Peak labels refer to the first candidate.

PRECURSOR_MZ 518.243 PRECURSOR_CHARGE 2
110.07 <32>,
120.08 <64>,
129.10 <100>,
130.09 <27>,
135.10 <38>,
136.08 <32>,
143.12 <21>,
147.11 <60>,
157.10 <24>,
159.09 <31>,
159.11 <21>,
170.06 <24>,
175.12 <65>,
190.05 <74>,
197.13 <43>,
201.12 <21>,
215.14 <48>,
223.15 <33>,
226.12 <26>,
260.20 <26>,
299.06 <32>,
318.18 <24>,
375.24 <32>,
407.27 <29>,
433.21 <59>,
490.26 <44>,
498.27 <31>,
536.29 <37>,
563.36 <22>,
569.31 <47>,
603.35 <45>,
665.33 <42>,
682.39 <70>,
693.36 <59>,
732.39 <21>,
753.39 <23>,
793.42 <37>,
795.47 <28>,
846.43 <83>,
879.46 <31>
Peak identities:
175.12  y1
375.24  y3
490.26  y4
603.35  y5
732.39  y6
846.43  y7
190.05  b1
Candidate sequences:
#1 (ac)-M(ox)NELDSLR | 0.99
Modifications: acetylation on the N-terminus and oxidation on M1
Calculated mass: 1034.4703 Da
Backbone bonds with an ion: 6 of 7
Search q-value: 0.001
Protein match: Guanine nucleotide-binding protein subunit beta-1 (Gbeta13F, P26308)
Protein positions: 1-8
Protein's organism: Drosophila melanogaster
Measured neutral mass: 1034.471 Da
Stretches of unproven order: S6-L7

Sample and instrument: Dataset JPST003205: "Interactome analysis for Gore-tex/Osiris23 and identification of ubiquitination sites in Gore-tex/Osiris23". Sample organism: Drosophila melanogaster. Conditions of this sample: strain: Schneider 2 (S2) cells; material: cultured cells; medium: Sf-900II serum-free medium. The digest was prepared with trypsin.